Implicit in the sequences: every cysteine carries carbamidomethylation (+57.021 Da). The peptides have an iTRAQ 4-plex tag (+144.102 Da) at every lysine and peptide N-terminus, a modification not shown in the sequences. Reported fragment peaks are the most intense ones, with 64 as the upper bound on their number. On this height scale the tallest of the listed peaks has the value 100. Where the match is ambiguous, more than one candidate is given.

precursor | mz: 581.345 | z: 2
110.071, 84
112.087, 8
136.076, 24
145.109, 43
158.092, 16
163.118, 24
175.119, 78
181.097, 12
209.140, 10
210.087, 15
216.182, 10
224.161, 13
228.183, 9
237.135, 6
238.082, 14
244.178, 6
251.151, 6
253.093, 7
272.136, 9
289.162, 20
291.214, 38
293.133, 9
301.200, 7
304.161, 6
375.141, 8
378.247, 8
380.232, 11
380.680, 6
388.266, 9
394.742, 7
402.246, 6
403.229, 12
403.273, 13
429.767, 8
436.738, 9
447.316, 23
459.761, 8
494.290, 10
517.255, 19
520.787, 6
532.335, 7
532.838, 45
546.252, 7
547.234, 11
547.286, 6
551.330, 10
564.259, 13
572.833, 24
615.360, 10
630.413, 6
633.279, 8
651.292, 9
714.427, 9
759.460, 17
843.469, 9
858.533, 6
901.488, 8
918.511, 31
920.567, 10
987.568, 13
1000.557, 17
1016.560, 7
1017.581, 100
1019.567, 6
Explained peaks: y1 at 175.119, y2 at 304.161, y3 at 403.229, y6 at 918.511, y6^2+ at 459.761, b1 at 244.178, b3 at 630.413, b4 at 759.460, b4^2+ at 380.232, b5 at 858.533, b5^2+ at 429.767, b6 at 987.568, b6^2+ at 494.290, y1-NH3 at 158.092, y6-NH3 at 901.488, a1 at 216.182, precursor-NH3^2+ at 572.833, int NKEV at 615.360, immonium R-NH3 at 112.087, intact tag at 145.109
Peptide matches:
  VNKEVER, probability 0.98
PTMs: only the fixed ones
Calculated mass: 1160.6757 Da
Explained intensity: 32%
Backbone bonds with an ion: 5 of 6
Protein: Glutamine amidotransferase-like class 1 domain-containing protein 3, mitochondrial (Gatd3, Q9D172)
Position in protein: 153-159
Organism: Mus musculus

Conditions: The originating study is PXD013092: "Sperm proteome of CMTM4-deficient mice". The sample comes from Mus musculus. Sample details: material: sperm; itraq mix: Cmtm4 knockout and wild type. Enzyme used for proteolysis: trypsin. The instrument was Q Exactive.